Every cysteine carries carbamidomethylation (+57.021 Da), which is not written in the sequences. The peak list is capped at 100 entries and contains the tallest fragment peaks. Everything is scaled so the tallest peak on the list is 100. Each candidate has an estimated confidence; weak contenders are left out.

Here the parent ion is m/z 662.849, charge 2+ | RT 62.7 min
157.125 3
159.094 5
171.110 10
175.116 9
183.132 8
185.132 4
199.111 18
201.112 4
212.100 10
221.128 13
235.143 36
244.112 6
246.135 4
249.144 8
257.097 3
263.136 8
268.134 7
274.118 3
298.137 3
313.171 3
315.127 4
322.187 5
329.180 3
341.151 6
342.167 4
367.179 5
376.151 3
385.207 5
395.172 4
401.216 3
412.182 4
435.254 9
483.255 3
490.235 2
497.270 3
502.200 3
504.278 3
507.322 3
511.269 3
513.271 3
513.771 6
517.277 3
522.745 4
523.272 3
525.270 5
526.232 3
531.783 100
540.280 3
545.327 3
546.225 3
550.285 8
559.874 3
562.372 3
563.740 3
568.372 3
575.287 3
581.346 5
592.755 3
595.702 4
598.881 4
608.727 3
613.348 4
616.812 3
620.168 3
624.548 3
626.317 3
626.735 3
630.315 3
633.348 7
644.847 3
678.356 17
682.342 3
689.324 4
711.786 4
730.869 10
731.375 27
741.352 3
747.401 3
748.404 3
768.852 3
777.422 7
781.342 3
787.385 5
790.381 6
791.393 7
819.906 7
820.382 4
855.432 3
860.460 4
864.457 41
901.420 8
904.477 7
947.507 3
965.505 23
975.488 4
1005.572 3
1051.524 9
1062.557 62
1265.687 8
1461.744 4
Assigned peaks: y9++ at 531.783; y9 at 1062.557; y7 at 864.457; a2 at 235.143; y8 at 965.505; y5 at 678.356; y1 at 175.116; b2 at 263.136; y6 at 777.422; internal VPTS at 385.207; y2 at 322.187; y8++ at 483.255; y9-NH3++ at 523.272
Rank 1: YVPTSVQDLFR (confidence 0.99)
Modified residues: none | Chemical formula: C61H93N15O18 | Matched intensity: 43% | Bonds covered: 7 of 10 | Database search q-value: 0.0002 | Observed mass: 1323.683 Da

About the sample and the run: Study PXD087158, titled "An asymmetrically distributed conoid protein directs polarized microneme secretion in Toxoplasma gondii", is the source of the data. The sample is from Toxoplasma gondii ME49. Proteolysis: trypsin.